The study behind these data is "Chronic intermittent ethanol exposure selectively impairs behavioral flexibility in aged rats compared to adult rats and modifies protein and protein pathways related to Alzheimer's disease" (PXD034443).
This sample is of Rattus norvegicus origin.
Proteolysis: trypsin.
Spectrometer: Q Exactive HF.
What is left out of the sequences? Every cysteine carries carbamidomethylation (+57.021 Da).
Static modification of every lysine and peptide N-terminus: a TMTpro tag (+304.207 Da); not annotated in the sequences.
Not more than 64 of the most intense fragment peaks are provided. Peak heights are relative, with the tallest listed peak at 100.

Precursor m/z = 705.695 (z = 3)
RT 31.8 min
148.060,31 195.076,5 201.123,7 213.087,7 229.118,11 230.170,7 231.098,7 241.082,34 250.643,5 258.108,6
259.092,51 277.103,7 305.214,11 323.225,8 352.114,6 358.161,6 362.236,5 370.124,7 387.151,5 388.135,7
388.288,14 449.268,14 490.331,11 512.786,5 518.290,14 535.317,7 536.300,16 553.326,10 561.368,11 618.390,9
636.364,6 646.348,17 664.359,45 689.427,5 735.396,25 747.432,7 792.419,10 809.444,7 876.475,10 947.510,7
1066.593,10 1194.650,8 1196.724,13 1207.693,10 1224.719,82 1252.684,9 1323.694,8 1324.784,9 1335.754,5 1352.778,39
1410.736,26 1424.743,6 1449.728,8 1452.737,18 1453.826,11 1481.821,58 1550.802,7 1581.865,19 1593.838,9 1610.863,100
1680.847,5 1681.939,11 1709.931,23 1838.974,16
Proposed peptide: GSSQAGKQEEVEEE
Estimated confidence: 0.99
Theoretical neutral mass: 2114.0625 Da; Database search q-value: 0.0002; From protein: Choline transporter-like protein (Slc44a2, A0A8L2QQY0); Location: 698-711; Taxon: Rattus norvegicus; Neutral mass: 2114.063 Da
Peaks accounted for: y1 = 148.060; y2 = 277.103; b1 = 362.236; b2 = 449.268; b3 = 536.300; b4 = 664.359; b5 = 735.396; b6 = 792.419; b7 = 1224.719; b8 = 1352.778; b9 = 1481.821; b10 = 1610.863; b11 = 1709.931; b12 = 1838.974; y2-H2O = 259.092; y3-H2O = 388.135; b3-H2O = 518.290; b4-H2O = 646.348; b7-NH3 = 1207.693; b8-NH3 = 1335.754; b10-NH3 = 1593.838; a4 = 636.364; a7 = 1196.724; a8 = 1324.784; a9 = 1453.826; a11 = 1681.939; internal EV-CO = 201.123; internal EV = 229.118; internal QE = 258.108; internal EEV = 358.161; internal QEE = 387.151; internal GK = 490.331; internal KQ = 561.368; internal GKQ = 618.390; internal QAGK = 689.427; internal GKQE = 747.432; intact tag = 305.214